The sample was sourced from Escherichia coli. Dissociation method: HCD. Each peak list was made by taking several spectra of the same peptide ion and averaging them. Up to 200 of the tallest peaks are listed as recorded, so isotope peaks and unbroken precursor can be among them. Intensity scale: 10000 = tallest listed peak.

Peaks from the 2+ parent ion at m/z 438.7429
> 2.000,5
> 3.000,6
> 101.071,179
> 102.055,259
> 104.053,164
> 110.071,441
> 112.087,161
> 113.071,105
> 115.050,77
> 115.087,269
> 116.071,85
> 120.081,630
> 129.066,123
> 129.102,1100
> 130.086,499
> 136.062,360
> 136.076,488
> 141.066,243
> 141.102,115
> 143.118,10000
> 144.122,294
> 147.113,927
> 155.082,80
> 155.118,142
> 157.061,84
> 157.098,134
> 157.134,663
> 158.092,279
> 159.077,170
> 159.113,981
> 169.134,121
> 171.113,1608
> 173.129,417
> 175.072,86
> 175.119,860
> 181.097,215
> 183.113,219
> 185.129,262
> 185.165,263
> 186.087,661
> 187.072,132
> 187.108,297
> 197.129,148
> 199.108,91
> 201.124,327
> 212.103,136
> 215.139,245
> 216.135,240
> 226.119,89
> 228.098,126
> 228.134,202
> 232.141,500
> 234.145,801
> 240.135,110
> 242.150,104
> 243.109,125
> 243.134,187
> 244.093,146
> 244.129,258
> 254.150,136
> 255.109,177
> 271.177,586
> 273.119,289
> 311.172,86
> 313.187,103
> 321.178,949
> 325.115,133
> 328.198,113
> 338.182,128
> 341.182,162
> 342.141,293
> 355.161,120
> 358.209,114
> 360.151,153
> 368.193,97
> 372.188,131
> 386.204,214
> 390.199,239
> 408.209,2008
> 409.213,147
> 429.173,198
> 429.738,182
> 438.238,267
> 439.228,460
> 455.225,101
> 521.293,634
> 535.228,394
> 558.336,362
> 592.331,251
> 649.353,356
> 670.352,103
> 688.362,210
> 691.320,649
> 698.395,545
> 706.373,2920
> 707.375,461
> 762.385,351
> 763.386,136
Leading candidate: GIGGAISSSK - almost certain, 99%
PTMs: none; Elemental formula: C36H65N11O14; From protein: Outer membrane porin C (ompC, P06996); Taxon: Escherichia coli
What each peak is:
mz,ion
101.071,internal GA-CO
115.050,internal GG
129.066,internal GA
129.102,y1-H2O
130.086,y1-NH3
143.118,a2
144.122,a2 isotope
147.113,y1
157.061,internal SS-H2O
157.134,internal AI-CO
171.113,b2
173.129,internal IS-CO
175.072,internal SS
183.113,internal IS-H2O
185.129,internal AI
186.087,internal GGA
201.124,internal IS
216.135,y2-H2O
228.134,b3
234.145,y2
242.150,internal GAI
321.178,y3
338.182,b5-H2O
390.199,y4-H2O
408.209,y4
409.213,y4 isotope
429.738,precursor-H2O^2+
521.293,y5
592.331,y6
649.353,y7
688.362,y8-H2O
706.373,y8
707.375,y8 isotope